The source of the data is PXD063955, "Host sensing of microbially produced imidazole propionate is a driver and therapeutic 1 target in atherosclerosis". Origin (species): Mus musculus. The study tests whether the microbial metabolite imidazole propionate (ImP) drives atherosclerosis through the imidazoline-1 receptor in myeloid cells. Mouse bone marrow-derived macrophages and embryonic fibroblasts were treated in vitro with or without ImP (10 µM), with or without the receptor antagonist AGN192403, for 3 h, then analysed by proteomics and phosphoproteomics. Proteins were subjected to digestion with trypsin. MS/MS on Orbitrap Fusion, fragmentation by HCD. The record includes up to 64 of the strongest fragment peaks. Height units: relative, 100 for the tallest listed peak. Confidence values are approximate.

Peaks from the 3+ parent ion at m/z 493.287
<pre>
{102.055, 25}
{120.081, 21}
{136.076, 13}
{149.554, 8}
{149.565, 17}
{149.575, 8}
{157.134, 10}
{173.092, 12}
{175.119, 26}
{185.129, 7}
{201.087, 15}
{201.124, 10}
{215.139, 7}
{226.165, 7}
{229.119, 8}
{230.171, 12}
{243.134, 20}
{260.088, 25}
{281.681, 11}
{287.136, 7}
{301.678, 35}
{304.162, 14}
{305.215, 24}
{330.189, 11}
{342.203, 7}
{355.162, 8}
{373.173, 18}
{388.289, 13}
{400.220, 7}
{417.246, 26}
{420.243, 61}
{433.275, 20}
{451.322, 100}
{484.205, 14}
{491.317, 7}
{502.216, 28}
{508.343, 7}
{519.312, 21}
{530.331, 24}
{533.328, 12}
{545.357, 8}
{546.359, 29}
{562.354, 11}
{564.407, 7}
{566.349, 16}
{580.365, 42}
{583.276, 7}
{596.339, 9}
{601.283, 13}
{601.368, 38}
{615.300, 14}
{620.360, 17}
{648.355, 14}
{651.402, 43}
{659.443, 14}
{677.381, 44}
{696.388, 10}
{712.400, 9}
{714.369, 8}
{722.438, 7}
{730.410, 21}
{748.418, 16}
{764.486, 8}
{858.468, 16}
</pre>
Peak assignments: 451.322 [y1 +K[TMTpro]], 226.165 [y1^2], 580.365 [y2 +E], 651.402 [y3 +A], 764.486 [y4 +L], 201.124 [b2 +IS], 373.173 [b4 +GD], 615.300 [b6 +LE], 714.369 [b7 +V], 562.354 [y2-H2O], 281.681 [y2-H2O^2], 355.162 [b4-H2O], 260.088 [int. SGD], 342.203 [int. LEV], 102.055 [immonium E], 305.215 [tag ion]
Likeliest peptide: ISGDLEVLAEK[TMTpro] (near certain)
PTMs: a TMTpro tag on K11 | Elemental formula: C59[13C]7H113N13[15N]2O22 | Theoretical neutral mass: 1476.8360 Da | Bonds covered: 7 of 10 | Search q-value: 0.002